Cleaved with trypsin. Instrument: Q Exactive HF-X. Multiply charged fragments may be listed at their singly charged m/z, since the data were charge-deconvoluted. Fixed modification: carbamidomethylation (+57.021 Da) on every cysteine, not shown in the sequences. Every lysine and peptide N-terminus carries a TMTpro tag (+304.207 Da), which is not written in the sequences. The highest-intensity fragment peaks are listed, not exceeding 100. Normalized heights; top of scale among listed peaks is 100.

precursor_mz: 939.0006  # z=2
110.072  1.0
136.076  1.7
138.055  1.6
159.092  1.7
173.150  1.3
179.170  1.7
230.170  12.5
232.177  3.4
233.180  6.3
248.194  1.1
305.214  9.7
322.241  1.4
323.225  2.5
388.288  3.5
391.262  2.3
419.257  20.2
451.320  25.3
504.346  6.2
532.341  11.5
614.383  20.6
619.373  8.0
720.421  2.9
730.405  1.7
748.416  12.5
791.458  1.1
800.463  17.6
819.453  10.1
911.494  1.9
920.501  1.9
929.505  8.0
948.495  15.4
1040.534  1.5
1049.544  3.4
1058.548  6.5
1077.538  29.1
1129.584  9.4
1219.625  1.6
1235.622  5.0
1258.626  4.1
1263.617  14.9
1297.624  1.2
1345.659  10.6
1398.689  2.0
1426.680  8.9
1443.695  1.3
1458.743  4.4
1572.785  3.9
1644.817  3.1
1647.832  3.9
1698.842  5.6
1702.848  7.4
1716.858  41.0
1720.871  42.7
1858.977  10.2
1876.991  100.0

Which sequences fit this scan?
NISEAEEWYK
Confidence: high

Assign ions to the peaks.
y1 = 451.320, y2 = 614.383, y3 = 800.463, y4 = 929.505, y5 = 1058.548, y6 = 1129.584, y7 = 1258.626, y8 = 1345.659, y9 = 1458.743, b1 = 419.257, b2 = 532.341, b3 = 619.373, b4 = 748.416, b5 = 819.453, b6 = 948.495, b7 = 1077.538, b8 = 1263.617, b9 = 1426.680, y4-18 = 911.494, y5-18 = 1040.534, b4-18 = 730.405, a1 = 391.262, a2 = 504.346, a4 = 720.421, a5 = 791.458, a6 = 920.501, a7 = 1049.544, a8 = 1235.622, a9 = 1398.689, p = 1876.991, immonium Y = 136.076, immonium W = 159.092, whole tag = 305.214